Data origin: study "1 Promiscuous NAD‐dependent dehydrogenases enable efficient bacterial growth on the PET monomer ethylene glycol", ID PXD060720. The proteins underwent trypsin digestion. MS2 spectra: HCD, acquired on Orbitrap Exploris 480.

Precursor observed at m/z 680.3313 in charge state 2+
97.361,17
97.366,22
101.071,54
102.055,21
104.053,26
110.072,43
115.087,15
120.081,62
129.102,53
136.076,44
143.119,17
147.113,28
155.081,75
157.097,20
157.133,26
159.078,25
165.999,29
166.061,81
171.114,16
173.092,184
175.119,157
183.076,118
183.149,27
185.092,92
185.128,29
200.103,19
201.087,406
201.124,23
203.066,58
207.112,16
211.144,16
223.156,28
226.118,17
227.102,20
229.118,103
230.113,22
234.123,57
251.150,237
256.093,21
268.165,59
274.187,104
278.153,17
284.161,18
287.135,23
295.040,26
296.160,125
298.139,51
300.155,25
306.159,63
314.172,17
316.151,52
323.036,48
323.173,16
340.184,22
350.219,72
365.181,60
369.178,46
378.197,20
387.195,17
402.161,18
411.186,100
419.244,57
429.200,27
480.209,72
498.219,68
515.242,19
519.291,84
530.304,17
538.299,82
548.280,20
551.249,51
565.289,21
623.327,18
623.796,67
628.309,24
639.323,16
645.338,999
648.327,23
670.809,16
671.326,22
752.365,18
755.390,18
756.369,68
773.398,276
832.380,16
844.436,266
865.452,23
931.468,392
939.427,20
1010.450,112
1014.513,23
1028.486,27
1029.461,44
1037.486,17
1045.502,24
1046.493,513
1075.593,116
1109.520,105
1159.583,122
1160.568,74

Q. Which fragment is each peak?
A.
| m/z | ion |
|---|---|
| 175.119 | y1 +R |
| 306.159 | y2 +M |
| 419.244 | y3 +L |
| 548.280 | y4 +E |
| 645.338 | y5 +P |
| 773.398 | y6 +Q |
| 844.436 | y7 +A |
| 931.468 | y8 +S |
| 1046.493 | y9 +N(deam) |
| 1159.583 | y10 +L |
| 201.087 | b2 +EA |
| 314.172 | b3 +L |
| 429.200 | b4 +N(deam) |
| 628.309 | y5-NH3 |
| 755.390 | y6-H2O |
| 756.369 | y6-NH3 |
| 378.197 | y6-H2O^2 |
| 1028.486 | y9-H2O |
| 1029.461 | y9-NH3 |
| 515.242 | y9-NH3^2 |
| 183.076 | b2-H2O |
| 296.160 | b3-H2O |
| 411.186 | b4-H2O |
| 498.219 | b5-H2O |
| 1037.486 | b10-NH3 |
| 102.055 | a1 |
| 173.092 | a2 |
| 671.326 | parent-H2O^2 |
| 157.133 | internal-AL-CO |
| 159.078 | internal-SA |
| 185.128 | internal-AL |
| 200.103 | internal-AQ |
| 201.124 | internal-LN(deam)-CO |
| 203.066 | internal-N(deam)S |
| 226.118 | internal-QP |
| 227.102 | internal-PE |
| 229.118 | internal-LN(deam) |
| 287.135 | internal-SAQ |
| 298.139 | internal-LN(deam)S-H2O |
| 300.155 | internal-ALN(deam) |
| 316.151 | internal-LN(deam)S |
| 402.161 | internal-N(deam)SAQ |
| 101.071 | imm Q |
| 104.053 | imm M |

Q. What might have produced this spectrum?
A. EALN(deam)SAQPELMR
ID confidence: firm, 99%

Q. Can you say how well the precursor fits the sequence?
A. theoretical_mz=680.3323; error=-1.4 ppm.

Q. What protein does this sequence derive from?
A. Small ribosomal subunit protein bS20 (rpsT, A1BAN4), residues 49 to 60.

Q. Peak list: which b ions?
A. b2, b3 and b4.

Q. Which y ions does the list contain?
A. y1, y2, y3, y4, y5, y6, y7, y8, y9 and y10.